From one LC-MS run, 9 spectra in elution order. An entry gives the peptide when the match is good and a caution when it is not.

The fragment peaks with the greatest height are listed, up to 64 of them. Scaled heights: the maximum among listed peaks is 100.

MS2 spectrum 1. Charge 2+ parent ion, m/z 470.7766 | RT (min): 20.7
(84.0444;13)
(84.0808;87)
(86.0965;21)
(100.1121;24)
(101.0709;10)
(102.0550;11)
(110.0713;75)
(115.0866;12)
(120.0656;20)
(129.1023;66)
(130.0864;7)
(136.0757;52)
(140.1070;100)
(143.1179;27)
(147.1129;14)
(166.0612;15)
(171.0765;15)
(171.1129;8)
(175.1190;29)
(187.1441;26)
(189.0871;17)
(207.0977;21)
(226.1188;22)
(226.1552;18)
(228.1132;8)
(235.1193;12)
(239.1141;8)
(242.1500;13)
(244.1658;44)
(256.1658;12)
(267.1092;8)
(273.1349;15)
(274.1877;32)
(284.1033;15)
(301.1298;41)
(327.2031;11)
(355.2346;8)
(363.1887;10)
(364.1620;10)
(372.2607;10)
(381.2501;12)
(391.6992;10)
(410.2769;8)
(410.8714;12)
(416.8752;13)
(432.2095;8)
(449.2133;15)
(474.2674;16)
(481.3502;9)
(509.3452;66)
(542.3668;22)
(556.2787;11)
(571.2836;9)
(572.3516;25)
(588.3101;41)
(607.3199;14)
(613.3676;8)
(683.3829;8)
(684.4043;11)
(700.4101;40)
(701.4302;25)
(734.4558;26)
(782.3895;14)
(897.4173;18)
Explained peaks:
120.07 → y1 +T
207.10 → y2 +S
432.21 → y4 +PQ
226.16 → b2 +KP
410.28 → b3 +K(+56.03)
509.35 → b4 +V
734.46 → b6 +PQ
102.06 → y1-H2O
189.09 → y2-H2O
481.35 → a4
84.04 → imm Q-NH3
84.08 → imm K-NH3
101.07 → imm Q
Peptide call: KPK(+56.03)VPQST
Est. probability: 40%
Runners-up: other (60%)
Precursor neutral mass: 939.539 Da

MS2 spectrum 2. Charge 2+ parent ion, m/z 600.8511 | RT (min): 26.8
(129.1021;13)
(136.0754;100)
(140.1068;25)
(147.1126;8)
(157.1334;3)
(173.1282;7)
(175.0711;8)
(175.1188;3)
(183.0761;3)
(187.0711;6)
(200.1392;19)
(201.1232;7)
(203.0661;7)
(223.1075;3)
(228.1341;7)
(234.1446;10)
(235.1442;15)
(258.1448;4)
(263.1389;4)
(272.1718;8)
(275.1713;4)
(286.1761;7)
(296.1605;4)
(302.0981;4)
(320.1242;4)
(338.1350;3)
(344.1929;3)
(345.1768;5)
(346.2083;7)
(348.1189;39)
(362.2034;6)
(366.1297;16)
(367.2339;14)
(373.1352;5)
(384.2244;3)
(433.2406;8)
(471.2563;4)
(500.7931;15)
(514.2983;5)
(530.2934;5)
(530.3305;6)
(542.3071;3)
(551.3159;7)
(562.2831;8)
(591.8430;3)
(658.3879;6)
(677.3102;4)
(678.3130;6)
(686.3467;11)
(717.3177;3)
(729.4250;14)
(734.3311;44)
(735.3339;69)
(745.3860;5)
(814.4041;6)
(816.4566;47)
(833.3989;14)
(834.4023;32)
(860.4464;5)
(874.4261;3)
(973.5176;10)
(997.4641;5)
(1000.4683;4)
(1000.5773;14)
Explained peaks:
147.11 → y1 +K
275.17 → y2 +Q
346.21 → y3 +A
530.33 → y4 +K(+56.03)
658.39 → y5 +Q
729.43 → y6 +A
816.46 → y7 +S
1000.58 → y8 +K(+56.03)
500.79 → y8++
551.32 → y9++ +T
201.12 → b2 +VT
129.10 → y1-H2O
258.14 → y2-NH3
542.31 → y9-H2O++
367.23 → b3-H2O
173.13 → a2
591.84 → parent-H2O++
384.22 → int AQK(+56.03)
471.26 → int K(+56.03)SAQ
Peptide call: VTK(+56.03)SAQK(+56.03)AQK
Est. probability: 90%
Mods: propionylation on K3 and propionylation on K7
Calculated monoisotopic mass: 1199.6874 Da
Precursor neutral mass: 1199.688 Da
Residues the ladder does not order: none

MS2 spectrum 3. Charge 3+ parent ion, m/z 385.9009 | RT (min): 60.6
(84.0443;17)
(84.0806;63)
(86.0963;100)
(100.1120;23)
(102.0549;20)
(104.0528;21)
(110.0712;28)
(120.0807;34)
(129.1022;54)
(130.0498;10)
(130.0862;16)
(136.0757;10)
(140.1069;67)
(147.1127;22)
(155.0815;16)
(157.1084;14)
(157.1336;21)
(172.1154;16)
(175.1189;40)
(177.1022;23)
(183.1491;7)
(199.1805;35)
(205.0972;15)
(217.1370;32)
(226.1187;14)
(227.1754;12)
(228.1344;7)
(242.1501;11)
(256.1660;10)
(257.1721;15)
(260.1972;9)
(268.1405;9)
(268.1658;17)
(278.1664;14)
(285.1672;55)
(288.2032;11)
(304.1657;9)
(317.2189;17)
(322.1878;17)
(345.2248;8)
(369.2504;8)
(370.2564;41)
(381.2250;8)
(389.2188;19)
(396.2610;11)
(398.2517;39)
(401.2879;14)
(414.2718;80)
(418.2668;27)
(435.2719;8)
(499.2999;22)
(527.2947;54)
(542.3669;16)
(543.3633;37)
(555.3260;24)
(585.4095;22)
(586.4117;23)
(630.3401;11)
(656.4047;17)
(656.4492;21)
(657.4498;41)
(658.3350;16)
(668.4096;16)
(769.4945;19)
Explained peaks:
147.11 → y1 +K
418.27 → y3 +K(+56.03)S
555.33 → y4 +H
278.17 → y4++
668.41 → y5 +L
242.15 → b2 +K(+56.03)G
389.22 → b3 +F
129.10 → y1-H2O
130.09 → y1-NH3
157.13 → a1
304.17 → int GFV
435.27 → int LHK(+56.03)
84.08 → imm K-NH3
86.10 → imm L/I
110.07 → imm H
120.08 → imm F
Peptide call: K(+56.03)GFVLHK(+56.03)SK
Est. probability: 75%
Runners-up: other (25%)
Precursor neutral mass: 1154.681 Da

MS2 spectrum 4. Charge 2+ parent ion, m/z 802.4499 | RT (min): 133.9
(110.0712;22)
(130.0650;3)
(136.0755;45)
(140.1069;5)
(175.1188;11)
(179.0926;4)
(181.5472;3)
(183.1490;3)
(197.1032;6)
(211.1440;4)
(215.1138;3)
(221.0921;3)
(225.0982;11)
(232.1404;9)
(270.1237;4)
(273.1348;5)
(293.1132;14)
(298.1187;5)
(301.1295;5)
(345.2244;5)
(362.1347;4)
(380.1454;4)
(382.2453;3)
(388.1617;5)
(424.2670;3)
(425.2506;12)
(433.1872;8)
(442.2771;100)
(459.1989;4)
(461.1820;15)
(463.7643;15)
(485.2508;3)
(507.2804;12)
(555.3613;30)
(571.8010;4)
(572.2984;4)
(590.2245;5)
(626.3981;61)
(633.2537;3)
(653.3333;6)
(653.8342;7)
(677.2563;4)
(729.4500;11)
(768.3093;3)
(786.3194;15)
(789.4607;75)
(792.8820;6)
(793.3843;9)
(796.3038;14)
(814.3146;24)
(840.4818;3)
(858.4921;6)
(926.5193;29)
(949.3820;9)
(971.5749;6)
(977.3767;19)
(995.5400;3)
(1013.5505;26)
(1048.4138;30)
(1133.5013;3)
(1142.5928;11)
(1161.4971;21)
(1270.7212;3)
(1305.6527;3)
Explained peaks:
729.45 → y6
858.49 → y7 +E
971.57 → y8 +L
1270.72 → y10 +DK(+56.03)
221.09 → b2 +GY
840.48 → y7-H2O
136.08 → imm Y
Peptide call: GYLDK(+56.03)LEPSKITK(+56.03)
Est. probability: 35%
Runners-up: GYLDK(+56.03)LEPSK(+56.03)ITK (5%); other (60%)
Localization is not certain.
Precursor neutral mass: 1602.885 Da

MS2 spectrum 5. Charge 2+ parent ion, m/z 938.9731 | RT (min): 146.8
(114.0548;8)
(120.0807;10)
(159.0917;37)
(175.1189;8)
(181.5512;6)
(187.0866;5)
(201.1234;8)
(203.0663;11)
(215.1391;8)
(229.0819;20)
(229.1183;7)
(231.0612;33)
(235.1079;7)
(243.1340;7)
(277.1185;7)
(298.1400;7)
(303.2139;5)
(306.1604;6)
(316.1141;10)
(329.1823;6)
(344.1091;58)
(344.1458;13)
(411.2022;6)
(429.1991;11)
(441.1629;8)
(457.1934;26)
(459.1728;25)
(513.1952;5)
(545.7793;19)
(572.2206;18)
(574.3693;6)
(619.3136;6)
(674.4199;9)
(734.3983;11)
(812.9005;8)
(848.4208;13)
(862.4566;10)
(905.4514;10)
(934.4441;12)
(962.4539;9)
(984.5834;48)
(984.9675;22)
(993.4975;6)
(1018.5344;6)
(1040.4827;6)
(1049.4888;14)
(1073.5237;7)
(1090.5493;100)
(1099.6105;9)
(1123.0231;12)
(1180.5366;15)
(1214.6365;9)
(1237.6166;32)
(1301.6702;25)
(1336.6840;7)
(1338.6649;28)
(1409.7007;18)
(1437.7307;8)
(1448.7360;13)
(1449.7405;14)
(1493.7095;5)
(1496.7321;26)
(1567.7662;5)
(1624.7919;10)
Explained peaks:
175.12 → y1 +R
674.42 → y5
984.58 → y8 +PNV
1099.61 → y9 +D
1214.64 → y10 +D
1301.67 → y11 +S
1448.74 → y12 +F
243.13 → b2 +EL
411.20 → b3-H2O
215.14 → a2
120.08 → imm F
159.09 → imm W
1449.74 → y12 M+1
Peptide call: ELWFSDDPNVTK(+56.03)TLR
Est. probability: 90%
Mods: propionylation on K12
Calculated monoisotopic mass: 1875.9367 Da
Precursor neutral mass: 1875.932 Da
Residues the ladder does not order: E1-L2, P8-V10, T11-L14

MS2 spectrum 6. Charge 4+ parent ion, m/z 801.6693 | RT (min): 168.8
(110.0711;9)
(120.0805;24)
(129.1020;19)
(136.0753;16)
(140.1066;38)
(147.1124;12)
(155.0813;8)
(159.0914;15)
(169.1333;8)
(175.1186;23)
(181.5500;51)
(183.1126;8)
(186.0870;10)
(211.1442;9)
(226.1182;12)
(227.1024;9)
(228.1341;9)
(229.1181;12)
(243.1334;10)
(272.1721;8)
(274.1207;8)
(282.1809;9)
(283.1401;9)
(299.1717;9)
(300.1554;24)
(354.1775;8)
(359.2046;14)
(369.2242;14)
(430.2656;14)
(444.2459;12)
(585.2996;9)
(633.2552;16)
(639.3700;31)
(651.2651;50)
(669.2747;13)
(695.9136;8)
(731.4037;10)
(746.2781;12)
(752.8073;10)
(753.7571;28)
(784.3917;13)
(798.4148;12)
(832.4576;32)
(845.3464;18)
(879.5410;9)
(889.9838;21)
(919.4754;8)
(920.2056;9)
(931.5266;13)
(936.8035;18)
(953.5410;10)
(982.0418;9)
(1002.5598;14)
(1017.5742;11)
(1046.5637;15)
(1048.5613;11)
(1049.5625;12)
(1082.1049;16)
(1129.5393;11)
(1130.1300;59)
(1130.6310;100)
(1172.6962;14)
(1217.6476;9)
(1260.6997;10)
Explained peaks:
147.11 → y1 +K
430.27 → y4 +PSV
879.54 → y7 +KHK(+56.03)
953.54 → y17++
1017.57 → y19++ +GA
1130.13 → y22++ +PGA
753.76 → y22+++
186.09 → b2 +NA
299.17 → b3 +I
746.28 → b7
845.35 → b8 +V
129.10 → y1-H2O
110.07 → imm H
1130.63 → y22++ M+1
Peptide call: NAIDDGC(+57.02)VVPGAGAVEVAMAEALIKHK(+56.03)PSVK at M+1
Est. probability: 20%
Runners-up: NAIDDGC(+57.02)VVPGAGAVEVAMAEALIK(+56.03)HKPSVK at M+1 (20%); other (60%)
Localization is not certain.
Precursor neutral mass: 3202.648 Da (M+1 peak)

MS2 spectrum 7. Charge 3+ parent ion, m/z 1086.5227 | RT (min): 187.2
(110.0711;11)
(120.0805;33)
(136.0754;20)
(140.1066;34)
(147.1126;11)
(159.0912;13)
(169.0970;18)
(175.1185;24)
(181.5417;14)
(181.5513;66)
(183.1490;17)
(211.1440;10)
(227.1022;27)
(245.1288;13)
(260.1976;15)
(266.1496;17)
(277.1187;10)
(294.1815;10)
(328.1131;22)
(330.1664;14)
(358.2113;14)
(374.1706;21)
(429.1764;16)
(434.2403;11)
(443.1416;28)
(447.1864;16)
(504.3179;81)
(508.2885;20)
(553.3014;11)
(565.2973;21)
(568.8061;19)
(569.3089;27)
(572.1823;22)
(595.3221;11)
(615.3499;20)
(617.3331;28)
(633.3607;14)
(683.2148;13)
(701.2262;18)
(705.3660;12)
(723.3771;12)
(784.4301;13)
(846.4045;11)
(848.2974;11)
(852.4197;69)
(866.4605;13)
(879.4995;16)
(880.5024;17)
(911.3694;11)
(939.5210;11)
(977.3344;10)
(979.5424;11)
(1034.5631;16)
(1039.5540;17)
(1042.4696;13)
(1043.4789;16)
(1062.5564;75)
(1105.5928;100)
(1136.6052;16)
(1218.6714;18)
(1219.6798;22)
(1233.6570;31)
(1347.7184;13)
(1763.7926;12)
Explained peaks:
147.11 → y1 +K
260.20 → y2 +L
504.32 → y4 +PF
633.36 → y5 +E
879.50 → y7 +FV
1105.59 → y9 +PE
553.30 → y9++
1218.67 → y10 +L
1347.72 → y11 +E
508.29 → b4
595.32 → b5 +S
723.38 → b6 +Q
852.42 → b7 +E
1062.56 → b9 +PL
615.35 → y5-H2O
705.37 → b6-H2O
1034.56 → a9
183.15 → int PL-CO
211.14 → int PL
227.10 → int EP
245.13 → int PF
277.12 → int EF
328.11 → int PDD
358.21 → int PFL
374.17 → int PEF
443.14 → int PDDD
572.18 → int PDDDE
701.23 → int PDDDEE
110.07 → imm H
120.08 → imm F
880.50 → y7 M+1
1219.68 → y10 M+1
Peptide call: HSVK(+56.03)SQEPLPDDDEEFELPEFVEPFLK at M+1
Est. probability: 90%
Mods: propionylation on K4
Calculated monoisotopic mass: 3255.5500 Da
Precursor neutral mass: 3256.546 Da (M+1 peak)
Residues the ladder does not order: H1-K4, P8-L9, P10-F16, P19-E20, F21-V22, P24-F25

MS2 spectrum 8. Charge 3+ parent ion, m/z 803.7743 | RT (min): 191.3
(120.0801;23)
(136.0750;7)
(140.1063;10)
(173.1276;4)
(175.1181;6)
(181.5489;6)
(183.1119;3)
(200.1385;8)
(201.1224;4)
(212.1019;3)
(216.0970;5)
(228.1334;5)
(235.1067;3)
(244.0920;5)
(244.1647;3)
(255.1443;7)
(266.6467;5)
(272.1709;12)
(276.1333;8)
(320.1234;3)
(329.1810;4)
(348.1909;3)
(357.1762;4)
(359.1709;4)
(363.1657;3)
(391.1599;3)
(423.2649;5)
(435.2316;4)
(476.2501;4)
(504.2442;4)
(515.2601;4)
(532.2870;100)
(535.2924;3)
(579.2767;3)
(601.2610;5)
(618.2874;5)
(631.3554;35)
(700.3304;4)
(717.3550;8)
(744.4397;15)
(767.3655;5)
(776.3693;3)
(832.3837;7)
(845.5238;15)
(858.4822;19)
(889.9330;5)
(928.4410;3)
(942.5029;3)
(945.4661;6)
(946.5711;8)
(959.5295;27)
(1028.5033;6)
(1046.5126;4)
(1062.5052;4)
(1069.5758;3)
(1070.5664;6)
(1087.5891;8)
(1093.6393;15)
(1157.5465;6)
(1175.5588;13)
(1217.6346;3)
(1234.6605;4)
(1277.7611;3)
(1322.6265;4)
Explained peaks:
175.12 → y1 +R
845.52 → y6
423.26 → y6++
946.57 → y7 +T
1093.64 → y8 +F
1277.76 → y9 +K(+56.03)
228.13 → b2 +QV
200.14 → a2
120.08 → imm F
136.08 → imm Y
Peptide call: QVLEGEEIAYK(+56.03)FTPK(+56.03)YILR
Est. probability: 40%
Runners-up: other (60%)
Precursor neutral mass: 2408.301 Da

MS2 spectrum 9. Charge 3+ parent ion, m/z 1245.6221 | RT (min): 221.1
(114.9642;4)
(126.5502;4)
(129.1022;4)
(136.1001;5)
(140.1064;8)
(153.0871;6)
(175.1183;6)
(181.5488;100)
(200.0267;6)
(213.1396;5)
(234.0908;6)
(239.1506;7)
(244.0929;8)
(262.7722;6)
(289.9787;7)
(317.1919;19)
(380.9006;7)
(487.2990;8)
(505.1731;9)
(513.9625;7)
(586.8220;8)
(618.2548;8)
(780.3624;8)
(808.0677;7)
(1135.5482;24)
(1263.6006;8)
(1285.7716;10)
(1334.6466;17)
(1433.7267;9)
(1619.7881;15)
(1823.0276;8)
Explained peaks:
175.12 → y1 +R
317.19 → y3 +AA
487.30 → y5 +GI
1135.55 → y11
1263.60 → y12 +Q
1334.65 → y13 +A
1433.73 → y14 +V
1619.79 → y16 +GE
505.17 → b4
618.25 → b5 +L
780.36 → b15-NH3++
234.09 → a2
Peptide call: C(+57.02)TQDLGNSTK(+56.03)AVSSAIAQLLGEVAQGNENYAGIAAR at M+1
Est. probability: 40%
Runners-up: other (60%)
Precursor neutral mass: 3733.844 Da (M+1 peak)

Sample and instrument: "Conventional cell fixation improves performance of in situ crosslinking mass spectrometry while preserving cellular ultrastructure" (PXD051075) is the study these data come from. Species listed for the study: Escherichia coli and Homo sapiens. The study tests whether pre-fixing cells with 4% formaldehyde, optionally followed by Triton X-100 permeabilization, preserves cell structure and improves in situ protein labeling and crosslinking for crosslinking mass spectrometry. These runs are monovalent NHS-ester labeling experiments in A549 lung carcinoma cells, comparing live cells with formaldehyde-fixed and fixed plus permeabilized cells, to measure the percent of the proteome labeled. Conditions of this sample: strain: A549; material: cells; treatment: 4% formaldehyde fixation; dose: 1 mM labeling reagent; time: 30 min labeling; medium: Ham's F-12K with 10% FBS. Digestion was done with trypsin. Acquisition details: instrument Orbitrap Eclipse, fragmentation HCD.